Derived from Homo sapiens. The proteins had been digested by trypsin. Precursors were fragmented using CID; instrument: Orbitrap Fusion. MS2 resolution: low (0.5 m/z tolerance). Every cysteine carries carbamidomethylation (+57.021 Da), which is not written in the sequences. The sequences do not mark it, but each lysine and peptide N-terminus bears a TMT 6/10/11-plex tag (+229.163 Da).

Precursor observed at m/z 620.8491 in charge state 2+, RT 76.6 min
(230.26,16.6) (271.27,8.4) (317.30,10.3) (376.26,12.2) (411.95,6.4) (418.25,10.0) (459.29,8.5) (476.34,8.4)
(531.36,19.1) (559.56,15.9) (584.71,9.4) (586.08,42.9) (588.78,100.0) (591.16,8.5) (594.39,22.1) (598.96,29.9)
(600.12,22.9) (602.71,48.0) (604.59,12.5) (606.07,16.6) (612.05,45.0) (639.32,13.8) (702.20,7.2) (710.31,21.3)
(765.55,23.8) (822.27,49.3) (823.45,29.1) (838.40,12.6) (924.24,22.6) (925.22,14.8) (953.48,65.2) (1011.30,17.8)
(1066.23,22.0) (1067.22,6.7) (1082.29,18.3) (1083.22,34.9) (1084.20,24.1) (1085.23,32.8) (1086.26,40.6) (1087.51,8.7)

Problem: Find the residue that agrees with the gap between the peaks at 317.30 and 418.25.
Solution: A difference of 100.95 is observed; it matches threonine (T), residue mass 101.05.

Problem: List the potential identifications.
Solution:
1. STLAYGMLR (confidence 99%)

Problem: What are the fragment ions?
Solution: y4 476.34 | y5 639.32 | y6 710.31 | y8 924.24 | b1 317.30 | b2 418.25 | b3 531.36 | b5 765.55 | b6 822.27 | b7 953.48 | y4-NH3 459.29 | prec-H2O 2+ 612.05 | y8 isotope 925.22